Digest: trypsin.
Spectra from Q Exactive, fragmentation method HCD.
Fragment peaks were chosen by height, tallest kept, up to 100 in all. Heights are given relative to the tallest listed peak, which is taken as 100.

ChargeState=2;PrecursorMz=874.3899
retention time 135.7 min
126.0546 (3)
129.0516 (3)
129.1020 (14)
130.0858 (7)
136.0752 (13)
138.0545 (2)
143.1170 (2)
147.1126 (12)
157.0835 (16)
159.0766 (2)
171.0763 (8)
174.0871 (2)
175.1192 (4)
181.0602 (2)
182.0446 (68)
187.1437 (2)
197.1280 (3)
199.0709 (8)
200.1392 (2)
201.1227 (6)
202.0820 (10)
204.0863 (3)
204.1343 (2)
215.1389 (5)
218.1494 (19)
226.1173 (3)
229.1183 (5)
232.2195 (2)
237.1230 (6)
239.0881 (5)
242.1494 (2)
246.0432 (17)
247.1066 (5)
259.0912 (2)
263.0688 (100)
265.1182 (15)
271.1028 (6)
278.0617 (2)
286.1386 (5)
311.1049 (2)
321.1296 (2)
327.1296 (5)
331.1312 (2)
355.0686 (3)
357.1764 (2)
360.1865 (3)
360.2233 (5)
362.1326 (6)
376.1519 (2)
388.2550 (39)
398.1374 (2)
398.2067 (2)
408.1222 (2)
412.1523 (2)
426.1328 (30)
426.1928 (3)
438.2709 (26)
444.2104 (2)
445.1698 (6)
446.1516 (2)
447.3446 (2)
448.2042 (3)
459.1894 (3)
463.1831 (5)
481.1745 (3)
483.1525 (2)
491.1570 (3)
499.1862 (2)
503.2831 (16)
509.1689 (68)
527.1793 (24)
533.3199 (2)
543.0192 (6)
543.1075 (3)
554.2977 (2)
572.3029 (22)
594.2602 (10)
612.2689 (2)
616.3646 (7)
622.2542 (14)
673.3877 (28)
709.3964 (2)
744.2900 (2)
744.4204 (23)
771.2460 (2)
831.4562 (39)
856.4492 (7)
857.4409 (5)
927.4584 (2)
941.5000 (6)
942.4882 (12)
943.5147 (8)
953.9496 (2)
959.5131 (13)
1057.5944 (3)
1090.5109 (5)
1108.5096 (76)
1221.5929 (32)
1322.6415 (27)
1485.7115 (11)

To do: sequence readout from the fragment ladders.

A neutral mass of 1746.765 Da follows from the precursor at m/z 874.3899 with charge 2+.

Starting from water plus a proton (19.018), the y series reads from the C-terminus:
y1 147.1126: +128.0948 = K
y2 218.1494: +71.0368 = A
y4 388.2550: +170.1056 = tentatively A + V, or G + L/I, order unknown
y5 503.2831: +115.0281 = D
y6 616.3646: +113.0815 = L/I
y7 673.3877: +57.0231 = G
y8 744.4204: +71.0327 = A
y9 831.4562: +87.0358 = S
y10 959.5131: +128.0569 = Q
y11 1108.5096: +148.9965 = C(+45.99)
y12 1221.5929: +113.0833 = L/I
y13 1322.6415: +101.0486 = T
y14 1485.7115: +163.0700 = Y
Remainder from the last y ion to MH+: 262.06 = tentatively C(+45.99) + L/I, or D + M(+15.99), or M + M, order unknown

b series, N-terminal end first, starting from the mass of a proton (1.007):
b2 263.0688: +262.0615 = tentatively C(+45.99) + L/I, or D + M(+15.99), or M + M, order unknown
b3 426.1328: +163.0640 = Y
b4 527.1793: +101.0465 = T

Putting the steps together: [262.0615]YTLC(+45.99)QSAGLD[170.1056]AK. This is not a full sequence. Each L may be isoleucine.

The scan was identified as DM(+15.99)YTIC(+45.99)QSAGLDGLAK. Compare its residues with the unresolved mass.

The gap of 262.0615 is DM(+15.99), calculated 262.062.
The gap of 170.1056 is GL, calculated 170.106.
The whole peptide comes to 1746.763 Da, against 1746.765 measured.

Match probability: 99%
Ions assigned: 129.10 y1-H2O+, 130.09 y1-NH3+, 136.08 immonium Y, 147.11 y1+, 159.08 internal SA, 187.14 internal TI-CO, 197.13 internal TI-H2O, 199.07 b2-CH4SO+, 200.14 y2-H2O+, 201.12 y2-NH3+, 215.14 internal TI, 218.15 y2+, 229.12 internal LD, 237.12 internal YT-CO, 242.15 internal AGL, 247.11 internal YT-H2O, 263.07 b2+, 265.12 internal YT, 278.06 internal C(+45.99)Q, 286.14 internal GLD, 311.10 internal M(+15.99)Y, 357.18 internal AGLD, 362.13 b3-CH4SO+, 388.26 y4+, 398.14 a3+, 408.12 b3-H2O+, 412.15 internal M(+15.99)YT, 426.13 b3+, 463.18 b4-CH4SO+, 499.19 a4+, 503.28 y5+, 509.17 b4-H2O+, 527.18 b4+, 616.36 y6+, 622.25 b5-H2O+, 673.39 y7+, 744.42 y8+, 771.25 b6-H2O+, 831.46 y9+, 941.50 y10-H2O+, 942.49 y10-NH3+, 959.51 y10+, 1108.51 y11+, 1221.59 y12+, 1322.64 y13+, 1485.71 y14+